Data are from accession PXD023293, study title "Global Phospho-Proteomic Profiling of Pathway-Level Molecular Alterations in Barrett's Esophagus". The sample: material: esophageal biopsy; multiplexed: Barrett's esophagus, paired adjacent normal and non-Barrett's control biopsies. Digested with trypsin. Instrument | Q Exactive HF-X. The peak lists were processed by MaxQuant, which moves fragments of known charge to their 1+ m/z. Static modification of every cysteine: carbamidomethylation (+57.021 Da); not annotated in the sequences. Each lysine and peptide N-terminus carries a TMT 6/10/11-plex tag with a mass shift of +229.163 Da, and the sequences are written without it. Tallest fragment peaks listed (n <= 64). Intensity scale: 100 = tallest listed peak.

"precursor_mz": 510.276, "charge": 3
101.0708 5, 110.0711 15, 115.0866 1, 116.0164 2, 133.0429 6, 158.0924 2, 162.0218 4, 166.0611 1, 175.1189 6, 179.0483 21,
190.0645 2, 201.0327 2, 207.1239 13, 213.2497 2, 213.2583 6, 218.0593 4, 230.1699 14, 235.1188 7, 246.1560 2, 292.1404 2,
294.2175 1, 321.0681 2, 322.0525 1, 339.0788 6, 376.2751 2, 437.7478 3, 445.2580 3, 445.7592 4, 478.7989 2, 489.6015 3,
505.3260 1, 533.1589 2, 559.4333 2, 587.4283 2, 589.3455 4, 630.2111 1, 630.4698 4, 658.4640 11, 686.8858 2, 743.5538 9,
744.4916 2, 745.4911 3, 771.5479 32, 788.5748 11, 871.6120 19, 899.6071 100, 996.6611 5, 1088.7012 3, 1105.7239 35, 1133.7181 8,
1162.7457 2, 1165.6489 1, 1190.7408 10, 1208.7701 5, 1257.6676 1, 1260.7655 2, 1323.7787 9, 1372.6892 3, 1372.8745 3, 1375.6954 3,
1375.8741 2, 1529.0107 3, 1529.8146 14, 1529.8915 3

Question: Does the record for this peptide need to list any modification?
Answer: No, none to report.

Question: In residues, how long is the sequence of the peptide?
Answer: Length: 9 residues.

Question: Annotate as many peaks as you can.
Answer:
179.0483	y1 +C
339.0788	y2 +C
533.1589	y4 +HG
630.2111	y5 +P
587.4283	b1 +K
294.2175	b1²⁺
658.4640	b2 +A
771.5479	b3 +L
899.6071	b4 +Q
996.6611	b5 +P
1133.7181	b6 +H
1190.7408	b7 +G
321.0681	y2-H2O
559.4333	a1
630.4698	a2
743.5538	a3
871.6120	a4
1105.7239	a6
1162.7457	a7
190.0645	internal GC-CO
207.1239	internal PH-CO
218.0593	internal GC
235.1188	internal PH
292.1404	internal PHG
101.0708	immonium Q
110.0711	immonium H
133.0429	immonium C(cam)
230.1699	cleaved tag

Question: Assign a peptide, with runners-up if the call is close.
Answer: KALQPHGCC
Certainty: 99%